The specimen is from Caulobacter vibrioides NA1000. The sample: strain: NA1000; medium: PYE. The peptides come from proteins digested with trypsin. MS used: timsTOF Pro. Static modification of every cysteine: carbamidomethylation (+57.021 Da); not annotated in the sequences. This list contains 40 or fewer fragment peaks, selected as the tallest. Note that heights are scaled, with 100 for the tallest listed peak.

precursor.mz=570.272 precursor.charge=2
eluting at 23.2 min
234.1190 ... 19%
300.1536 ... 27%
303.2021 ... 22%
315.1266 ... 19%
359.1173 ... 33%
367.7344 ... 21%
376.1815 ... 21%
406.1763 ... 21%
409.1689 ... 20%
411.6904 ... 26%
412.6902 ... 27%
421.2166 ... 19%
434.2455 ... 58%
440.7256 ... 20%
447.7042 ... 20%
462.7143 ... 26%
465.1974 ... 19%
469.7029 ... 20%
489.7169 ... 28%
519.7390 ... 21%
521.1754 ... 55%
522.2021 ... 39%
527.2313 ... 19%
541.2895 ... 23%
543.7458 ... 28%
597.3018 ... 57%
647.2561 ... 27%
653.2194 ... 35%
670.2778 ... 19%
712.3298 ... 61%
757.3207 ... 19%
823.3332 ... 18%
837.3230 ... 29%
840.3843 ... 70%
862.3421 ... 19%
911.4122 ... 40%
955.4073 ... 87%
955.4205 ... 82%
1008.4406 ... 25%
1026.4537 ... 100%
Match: LADQDYMVGK (confident, 99%)
Modifications: none
Bonds covered: 7 of 9
Protein's organism: Caulobacter vibrioides
Measured neutral mass: 1138.529 Da
Residues whose order the peaks leave open: V8-K10
Peak assignments: y(3) at 303.20, y(4) at 434.25, y(5) at 597.30, y(6) at 712.33, y(7) at 840.38, y(8) at 955.42, y(9) at 1026.45, b(3) at 300.15, y(7)-18^2 at 411.69, y(8)-17^2 at 469.70, y(9)-18 at 1008.44, ADQ internal at 315.13, DQD internal at 359.12